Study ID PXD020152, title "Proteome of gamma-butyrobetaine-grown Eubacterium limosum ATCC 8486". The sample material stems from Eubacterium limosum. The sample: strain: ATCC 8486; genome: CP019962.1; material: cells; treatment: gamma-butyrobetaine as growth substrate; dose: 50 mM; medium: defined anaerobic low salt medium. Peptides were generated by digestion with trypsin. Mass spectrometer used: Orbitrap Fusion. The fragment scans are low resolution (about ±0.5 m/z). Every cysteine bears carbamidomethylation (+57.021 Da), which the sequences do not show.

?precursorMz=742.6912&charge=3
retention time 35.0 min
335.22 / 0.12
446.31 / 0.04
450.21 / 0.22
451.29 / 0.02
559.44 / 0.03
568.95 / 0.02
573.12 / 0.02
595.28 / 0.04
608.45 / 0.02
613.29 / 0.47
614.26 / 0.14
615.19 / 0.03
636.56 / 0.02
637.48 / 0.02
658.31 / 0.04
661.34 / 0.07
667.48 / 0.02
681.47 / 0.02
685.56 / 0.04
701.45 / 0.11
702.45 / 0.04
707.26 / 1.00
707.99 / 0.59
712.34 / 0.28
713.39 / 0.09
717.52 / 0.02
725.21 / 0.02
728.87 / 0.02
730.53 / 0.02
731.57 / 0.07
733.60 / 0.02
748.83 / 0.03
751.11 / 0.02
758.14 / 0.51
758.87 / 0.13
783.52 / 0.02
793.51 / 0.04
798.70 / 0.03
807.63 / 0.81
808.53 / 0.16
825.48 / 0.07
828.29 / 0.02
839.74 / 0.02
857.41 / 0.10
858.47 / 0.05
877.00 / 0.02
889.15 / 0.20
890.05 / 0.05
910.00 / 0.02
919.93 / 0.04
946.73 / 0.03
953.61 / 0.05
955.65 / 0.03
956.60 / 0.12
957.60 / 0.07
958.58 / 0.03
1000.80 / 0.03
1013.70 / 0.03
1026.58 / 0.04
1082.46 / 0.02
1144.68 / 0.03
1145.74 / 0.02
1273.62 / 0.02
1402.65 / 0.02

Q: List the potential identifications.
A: LLSEM(ox)APVVGMEQLVYDCR, probability 0.99

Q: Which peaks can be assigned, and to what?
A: 335.22 is y2, 450.21 is y3, 451.29 is y3 isotope, 595.28 is y4-H2O, 613.29 is y4, 614.26 is y4 isotope, 661.34 is b6, 685.56 is y11^2, 701.45 is b13^2, 712.34 is y5, 713.39 is y5 isotope, 758.14 is b14^2, 783.52 is y13^2, 807.63 is b15^2, 825.48 is y6, 857.41 is b8, 858.47 is b8 isotope, 889.15 is b16^2, 953.61 is y7, 956.60 is b9, 957.60 is b9 isotope, 1013.70 is b10, 1026.58 is b18^2, 1082.46 is y8, 1144.68 is b11, 1145.74 is b11 isotope, 1273.62 is b12

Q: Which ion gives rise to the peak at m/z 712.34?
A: m/z 712.34, ion y5, the last 5 residues (VYDCR), charge 1+.

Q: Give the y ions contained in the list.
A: y2, y3, y4, y5, y6, y7, y8, y11 and y13.

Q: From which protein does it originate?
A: Methanol--corrinoid methyltransferase (B2M23_16850, A0AAC9QWL9), residues 319 to 337; the same sequence is also encoded elsewhere (other genes: 3).